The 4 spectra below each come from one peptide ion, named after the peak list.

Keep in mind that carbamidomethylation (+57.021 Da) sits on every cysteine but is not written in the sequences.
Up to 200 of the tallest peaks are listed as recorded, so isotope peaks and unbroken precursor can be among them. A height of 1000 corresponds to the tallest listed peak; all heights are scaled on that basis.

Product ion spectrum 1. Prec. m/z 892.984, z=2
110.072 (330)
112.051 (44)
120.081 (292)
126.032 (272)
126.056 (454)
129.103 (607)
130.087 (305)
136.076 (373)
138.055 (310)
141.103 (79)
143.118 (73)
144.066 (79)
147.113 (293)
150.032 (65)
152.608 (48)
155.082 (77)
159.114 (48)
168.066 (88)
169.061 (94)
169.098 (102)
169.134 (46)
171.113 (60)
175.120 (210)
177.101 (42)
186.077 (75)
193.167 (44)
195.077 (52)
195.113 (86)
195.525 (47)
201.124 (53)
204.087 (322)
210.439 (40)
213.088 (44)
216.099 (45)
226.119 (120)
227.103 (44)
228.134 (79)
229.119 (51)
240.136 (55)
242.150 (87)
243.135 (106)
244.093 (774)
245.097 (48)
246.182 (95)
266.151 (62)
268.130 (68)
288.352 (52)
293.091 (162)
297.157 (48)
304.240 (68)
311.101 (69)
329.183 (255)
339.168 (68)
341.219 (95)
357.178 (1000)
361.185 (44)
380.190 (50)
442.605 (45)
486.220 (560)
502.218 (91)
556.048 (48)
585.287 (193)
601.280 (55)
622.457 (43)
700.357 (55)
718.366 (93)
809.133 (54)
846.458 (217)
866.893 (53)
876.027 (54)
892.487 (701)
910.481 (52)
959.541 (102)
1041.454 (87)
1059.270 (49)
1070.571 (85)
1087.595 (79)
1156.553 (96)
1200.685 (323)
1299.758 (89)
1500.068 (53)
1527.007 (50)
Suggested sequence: (ac)-SGGLEVLQLKEEDVVK, 99%
Modifications: acetylation on the N-terminus; Share of listed intensity explained: 47%; Source protein: Small ribosomal subunit protein uS2 (A0A913XE13); Neutral mass: 1783.953 Da
Labelled peaks: 129.103 y1-H2O, 130.087 y1-NH3, 147.113 y1, 169.061 b2-H2O, 216.099 a3, 228.134 internal GGL, 244.093 b3, 245.097 b3 M+1, 246.182 y2, 329.183 a4, 339.168 b4-H2O, 341.219 internal VLQ, 357.178 b4, 486.220 b5, 502.218 internal KEED, 585.287 b6, 700.357 y6-H2O, 718.366 y6, 846.458 y7, 959.541 y8, 1070.571 y9-NH3, 1087.595 y9, 1200.685 y10, 1299.758 y11

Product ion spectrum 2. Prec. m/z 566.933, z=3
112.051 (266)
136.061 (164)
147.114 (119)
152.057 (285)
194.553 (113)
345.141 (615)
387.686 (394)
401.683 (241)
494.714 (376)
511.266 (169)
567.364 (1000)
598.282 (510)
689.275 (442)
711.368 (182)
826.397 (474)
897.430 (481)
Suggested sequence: RHS(ph)LDIADLSSNYK, 90%
Modifications: phosphorylation on S3; Share of listed intensity explained: 59%; Source protein: XK-related protein (A0A913WV76); Neutral mass: 1697.777 Da
Labelled peaks: 147.114 y1, 345.141 b5^2, 401.683 b6^2, 494.714 b8^2, 598.282 y5, 689.275 b5, 711.368 y6, 826.397 y7, 897.430 y8

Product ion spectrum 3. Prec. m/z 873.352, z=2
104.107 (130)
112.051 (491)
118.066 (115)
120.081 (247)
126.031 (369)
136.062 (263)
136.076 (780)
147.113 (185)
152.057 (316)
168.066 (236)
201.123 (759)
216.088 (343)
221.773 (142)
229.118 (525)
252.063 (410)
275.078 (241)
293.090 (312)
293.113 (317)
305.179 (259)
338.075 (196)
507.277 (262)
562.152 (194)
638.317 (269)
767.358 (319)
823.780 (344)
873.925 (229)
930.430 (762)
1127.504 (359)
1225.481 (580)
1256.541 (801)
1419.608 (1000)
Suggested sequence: DIYES(ph)GAYEMTTTGK, 99%
Modifications: phosphorylation on S5; Share of listed intensity explained: 61%; Neutral mass: 1744.689 Da
Labelled peaks: 136.076 imm. Y, 147.113 y1, 201.123 a2, 229.118 b2, 293.113 internal YE, 305.179 y3, 507.277 y5, 638.317 y6, 767.358 y7, 930.430 y8, 1127.504 y11-H3PO4, 1225.481 y11, 1256.541 y12-H3PO4, 1419.608 y13-H3PO4

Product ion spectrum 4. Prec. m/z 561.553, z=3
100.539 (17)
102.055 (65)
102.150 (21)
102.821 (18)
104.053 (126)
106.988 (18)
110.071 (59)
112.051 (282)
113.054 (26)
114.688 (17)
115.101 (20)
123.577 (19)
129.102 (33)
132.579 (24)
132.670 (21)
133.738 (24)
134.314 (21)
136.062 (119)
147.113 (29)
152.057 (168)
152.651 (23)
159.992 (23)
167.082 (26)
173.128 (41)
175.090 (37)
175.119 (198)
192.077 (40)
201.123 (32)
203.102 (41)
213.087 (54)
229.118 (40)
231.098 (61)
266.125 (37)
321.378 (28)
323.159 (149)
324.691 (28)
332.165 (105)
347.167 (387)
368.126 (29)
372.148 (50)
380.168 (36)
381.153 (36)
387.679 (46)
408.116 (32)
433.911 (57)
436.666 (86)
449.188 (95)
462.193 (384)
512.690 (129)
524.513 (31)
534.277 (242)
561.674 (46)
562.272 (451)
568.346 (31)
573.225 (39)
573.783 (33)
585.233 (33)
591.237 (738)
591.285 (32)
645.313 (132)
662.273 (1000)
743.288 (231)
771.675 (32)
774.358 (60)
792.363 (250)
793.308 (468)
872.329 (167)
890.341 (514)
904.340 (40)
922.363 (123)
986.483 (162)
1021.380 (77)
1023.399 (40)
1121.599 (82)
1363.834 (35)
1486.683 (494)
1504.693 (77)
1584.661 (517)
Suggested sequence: HQNS(ph)ITEMAEDGDR, 99%
Modifications: phosphorylation on S4; Share of listed intensity explained: 57%; Source protein: G protein-coupled receptor kinase (A0A913XJ18); Neutral mass: 1681.637 Da
Labelled peaks: 102.055 imm. E, 104.053 imm. M, 110.071 imm. H, 175.119 y1, 203.102 internal TE-CO, 213.087 internal TE-H2O, 231.098 internal TE, 266.125 b2, 332.165 b6-H3PO4^2, 347.167 y3, 372.148 b6-H2O^2, 380.168 b3, 381.153 b6^2, 436.666 b7-H2O^2, 449.188 b4-H3PO4, 462.193 y4, 573.225 y5-H2O, 591.237 y5, 662.273 y6, 743.288 b6-H2O, 792.363 b7-H3PO4, 793.308 y7, 872.329 b7-H2O, 890.341 b7, 904.340 y8-H2O, 922.363 y8, 1021.380 b8, 1023.399 y9

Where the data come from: The sample material stems from Exaiptasia diaphana. Urea lysis, FASP trypsin/Lys-C digestion, high pH reversed-phase fractionation, TiO2 phosphopeptide enrichment, nanoLC on C18 with Q Exactive HF (DDA) or Orbitrap Fusion Lumos (DIA). The digest was prepared with trypsin. Fragment peaks have been charge-reduced to 1+ wherever their charge could be determined.